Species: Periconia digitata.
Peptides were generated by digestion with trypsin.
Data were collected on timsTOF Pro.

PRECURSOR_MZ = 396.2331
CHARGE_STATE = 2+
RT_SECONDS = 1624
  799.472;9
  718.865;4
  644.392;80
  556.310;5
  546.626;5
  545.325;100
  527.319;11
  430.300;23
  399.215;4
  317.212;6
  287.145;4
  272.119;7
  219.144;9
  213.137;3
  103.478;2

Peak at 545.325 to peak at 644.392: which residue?
The peaks are 99.067 apart, matching valine (V) with residue mass 99.068.

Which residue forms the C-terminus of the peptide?
Lysine, written K.

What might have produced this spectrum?
FVDLGLK
Confidence: 99%

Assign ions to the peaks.
317.21 is y_3; 430.30 is y_4; 527.32 is y_5-18; 545.33 is y_5; 644.39 is y_6

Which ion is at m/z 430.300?
m/z 430.300: y_4, the last 4 residues (LGLK), charge 1+.